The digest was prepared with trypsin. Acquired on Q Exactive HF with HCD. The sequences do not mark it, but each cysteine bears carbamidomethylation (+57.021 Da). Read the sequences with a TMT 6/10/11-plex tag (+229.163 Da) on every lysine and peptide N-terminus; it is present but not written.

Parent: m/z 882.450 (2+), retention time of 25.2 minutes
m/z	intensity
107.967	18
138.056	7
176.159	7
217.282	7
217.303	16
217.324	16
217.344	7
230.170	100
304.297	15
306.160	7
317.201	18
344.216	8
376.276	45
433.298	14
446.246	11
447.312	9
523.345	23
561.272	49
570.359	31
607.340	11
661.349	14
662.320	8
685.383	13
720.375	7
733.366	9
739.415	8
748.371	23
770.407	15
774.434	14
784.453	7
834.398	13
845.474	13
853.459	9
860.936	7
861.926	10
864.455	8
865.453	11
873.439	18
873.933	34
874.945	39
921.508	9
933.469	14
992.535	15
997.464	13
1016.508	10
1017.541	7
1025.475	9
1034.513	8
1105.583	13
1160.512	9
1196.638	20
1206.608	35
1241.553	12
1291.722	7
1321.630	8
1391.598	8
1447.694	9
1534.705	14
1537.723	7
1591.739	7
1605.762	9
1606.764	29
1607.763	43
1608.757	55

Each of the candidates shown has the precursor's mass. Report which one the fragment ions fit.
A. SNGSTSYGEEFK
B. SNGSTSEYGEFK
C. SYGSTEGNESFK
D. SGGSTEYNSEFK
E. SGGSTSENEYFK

D
In terms of matched b and y ions, the counts are 5 for A, 5 for B, 8 for C, 10 for D and 5 for E.

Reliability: 99%
Ion assignments:
376.276: y1 +K
523.345: y2 +F
739.415: y4 +SE
853.459: y5 +N
1016.508: y6 +Y
1447.694: y11
317.201: b1 +S
748.371: b6
1025.475: b8 +YN
1241.553: b10 +SE
720.375: a6
873.439: precursor-H2O^2+
873.933: precursor-NH3^2+
230.170: intact tag